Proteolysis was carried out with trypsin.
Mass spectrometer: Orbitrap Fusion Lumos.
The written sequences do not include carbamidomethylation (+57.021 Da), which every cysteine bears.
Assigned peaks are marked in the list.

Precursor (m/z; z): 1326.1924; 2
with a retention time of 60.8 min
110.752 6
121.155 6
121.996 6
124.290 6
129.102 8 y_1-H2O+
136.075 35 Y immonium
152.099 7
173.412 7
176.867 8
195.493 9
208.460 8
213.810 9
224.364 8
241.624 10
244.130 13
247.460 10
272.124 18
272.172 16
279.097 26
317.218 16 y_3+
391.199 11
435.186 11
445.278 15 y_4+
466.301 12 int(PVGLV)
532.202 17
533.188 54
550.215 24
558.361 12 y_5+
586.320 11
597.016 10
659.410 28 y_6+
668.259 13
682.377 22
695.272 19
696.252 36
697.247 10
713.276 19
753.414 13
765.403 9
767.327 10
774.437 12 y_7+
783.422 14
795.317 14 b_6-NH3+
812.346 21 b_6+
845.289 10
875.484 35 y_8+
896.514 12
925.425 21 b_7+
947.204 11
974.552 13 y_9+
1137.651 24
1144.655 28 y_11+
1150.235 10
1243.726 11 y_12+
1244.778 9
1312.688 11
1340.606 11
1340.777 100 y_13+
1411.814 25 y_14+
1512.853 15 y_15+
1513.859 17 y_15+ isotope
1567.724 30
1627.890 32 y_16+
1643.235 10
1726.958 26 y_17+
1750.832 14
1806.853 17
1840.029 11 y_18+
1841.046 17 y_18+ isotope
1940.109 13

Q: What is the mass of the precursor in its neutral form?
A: Evaluating 2 × (m/z − 1.00728) gives 2650.370 Da.

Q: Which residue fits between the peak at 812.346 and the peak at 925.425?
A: The gap comes to 113.079. The residue that fits is leucine or isoleucine (L/I), residue mass 113.084.

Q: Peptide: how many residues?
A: Peptide length = 24 residues.

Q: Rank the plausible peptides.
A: QEYDYILVDTAPVGLVTDTLQIGK, 99%